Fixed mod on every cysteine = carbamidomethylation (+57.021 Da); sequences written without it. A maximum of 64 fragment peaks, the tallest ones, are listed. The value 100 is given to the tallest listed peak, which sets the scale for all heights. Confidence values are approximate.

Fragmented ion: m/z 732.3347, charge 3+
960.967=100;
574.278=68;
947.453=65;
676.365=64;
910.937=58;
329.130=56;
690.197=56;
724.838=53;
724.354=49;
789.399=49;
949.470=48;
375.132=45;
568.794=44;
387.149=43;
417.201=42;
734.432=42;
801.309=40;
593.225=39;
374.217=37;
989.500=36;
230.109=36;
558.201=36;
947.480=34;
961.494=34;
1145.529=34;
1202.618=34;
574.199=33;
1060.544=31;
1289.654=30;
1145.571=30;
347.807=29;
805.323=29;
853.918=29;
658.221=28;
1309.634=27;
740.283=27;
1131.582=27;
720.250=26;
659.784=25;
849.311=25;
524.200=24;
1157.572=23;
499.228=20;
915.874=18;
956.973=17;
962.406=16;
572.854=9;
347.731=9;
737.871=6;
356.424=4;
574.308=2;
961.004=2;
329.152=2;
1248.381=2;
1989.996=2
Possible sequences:
  CDVDETVSSAALSEETEKPK - probable
Mods: only the fixed ones; Molecular formula: C89H147N23O39S; Calculated monoisotopic mass: 2193.9947 Da; Error: -5.7 ppm; Explained intensity: 16%; Protein: B-TFIID TATA-box binding protein associated factor 1 (Btaf1, E9QAE3); Location: 1541-1560; Organism: Mus musculus
Matched peaks: b_3 375.13 | b_6 720.25 | b_7-18 801.31 | y_17(2+) 910.94 | y_9 1060.54 | y_10 1131.58 | y_11 1202.62 | y_12 1289.65

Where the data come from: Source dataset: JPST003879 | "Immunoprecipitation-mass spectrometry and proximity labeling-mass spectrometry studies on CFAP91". The material is from Mus musculus. Experimental condition: method: nanoLC-MS/MS, timsTOF Pro. Cleavage enzyme: trypsin.